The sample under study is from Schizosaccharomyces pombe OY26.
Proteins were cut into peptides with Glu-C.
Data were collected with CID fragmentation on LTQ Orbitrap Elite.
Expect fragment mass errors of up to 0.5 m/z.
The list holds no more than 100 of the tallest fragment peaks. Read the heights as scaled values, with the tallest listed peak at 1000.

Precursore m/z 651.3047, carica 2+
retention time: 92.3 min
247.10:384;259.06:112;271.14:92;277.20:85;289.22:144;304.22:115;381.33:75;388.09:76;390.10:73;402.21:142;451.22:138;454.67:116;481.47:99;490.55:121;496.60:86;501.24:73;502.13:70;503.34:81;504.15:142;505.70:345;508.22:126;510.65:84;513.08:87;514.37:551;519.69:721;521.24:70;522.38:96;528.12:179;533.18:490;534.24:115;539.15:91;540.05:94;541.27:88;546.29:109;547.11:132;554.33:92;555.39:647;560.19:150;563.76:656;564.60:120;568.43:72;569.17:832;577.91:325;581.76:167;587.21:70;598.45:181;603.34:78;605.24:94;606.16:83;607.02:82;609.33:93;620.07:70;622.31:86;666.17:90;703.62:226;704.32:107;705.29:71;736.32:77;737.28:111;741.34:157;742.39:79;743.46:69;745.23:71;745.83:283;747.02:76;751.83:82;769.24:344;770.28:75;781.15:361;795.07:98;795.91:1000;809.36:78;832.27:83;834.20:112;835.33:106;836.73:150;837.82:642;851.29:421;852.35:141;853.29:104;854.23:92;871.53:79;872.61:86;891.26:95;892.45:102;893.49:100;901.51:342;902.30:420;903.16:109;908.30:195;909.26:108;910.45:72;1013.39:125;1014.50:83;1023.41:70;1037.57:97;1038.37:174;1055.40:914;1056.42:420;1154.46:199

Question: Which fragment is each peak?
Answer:
247.10,y_2
451.22,y_4
769.24,y_7
1013.39,y_9
402.21,b_3
533.18,b_4
704.32,b_6
851.29,b_7
908.30,b_8
1055.40,b_9
1154.46,b_10
577.91,b_10++
271.14,b_2-H2O
1038.37,b_9-NH3
534.24,b_4 isotope
770.28,y_7 isotope
852.35,b_7 isotope
909.26,b_8 isotope
1014.50,y_9 isotope
1056.42,b_9 isotope

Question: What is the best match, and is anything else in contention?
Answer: C[Carbamidomethyl]KLMNGFGFVE [confident]

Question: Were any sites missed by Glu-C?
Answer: Zero.